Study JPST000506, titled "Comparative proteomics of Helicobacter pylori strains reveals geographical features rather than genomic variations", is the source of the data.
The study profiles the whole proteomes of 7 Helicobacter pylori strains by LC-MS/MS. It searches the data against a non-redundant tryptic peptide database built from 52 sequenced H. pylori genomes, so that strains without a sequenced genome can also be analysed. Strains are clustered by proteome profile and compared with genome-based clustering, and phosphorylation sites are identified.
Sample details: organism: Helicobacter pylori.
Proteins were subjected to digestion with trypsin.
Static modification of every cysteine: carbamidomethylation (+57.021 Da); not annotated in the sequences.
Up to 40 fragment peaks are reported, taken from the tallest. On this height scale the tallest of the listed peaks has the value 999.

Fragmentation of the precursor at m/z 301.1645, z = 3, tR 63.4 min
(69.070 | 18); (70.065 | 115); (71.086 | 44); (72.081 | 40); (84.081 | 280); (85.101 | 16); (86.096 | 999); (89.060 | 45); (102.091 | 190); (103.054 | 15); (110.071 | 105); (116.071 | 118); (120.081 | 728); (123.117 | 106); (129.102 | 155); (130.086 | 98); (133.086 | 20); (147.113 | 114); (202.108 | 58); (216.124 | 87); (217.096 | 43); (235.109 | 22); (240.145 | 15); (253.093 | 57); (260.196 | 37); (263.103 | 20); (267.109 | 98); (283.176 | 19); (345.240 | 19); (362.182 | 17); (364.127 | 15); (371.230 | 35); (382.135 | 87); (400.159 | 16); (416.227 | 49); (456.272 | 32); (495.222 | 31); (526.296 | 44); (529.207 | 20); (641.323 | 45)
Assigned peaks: 147.113 y1 +K | 260.196 y2 +L | 526.296 y4 +HE | 641.323 y5 +D | 129.102 y1-H2O | 130.086 y1-NH3 | 371.230 y3-H2O | 235.109 int FD-CO | 253.093 int DH | 263.103 int FD | 267.109 int HE | 364.127 int DHE-H2O | 382.135 int DHE | 400.159 int FDH | 495.222 int DHEL | 529.207 int FDHE | 84.081 immonium K-NH3 | 86.096 immonium L/I | 110.071 immonium H | 120.081 immonium F
Potential peptides:
  LFDHELK, probability 0.95
Modified residues: none
Elemental formula: C42H64N10O12
Calculated mass: 900.4705 Da
Precursor error: +1.3 ppm
Explained intensity: 74%
Bond coverage: 4 of 6
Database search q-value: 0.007
Measured neutral mass: 900.472 Da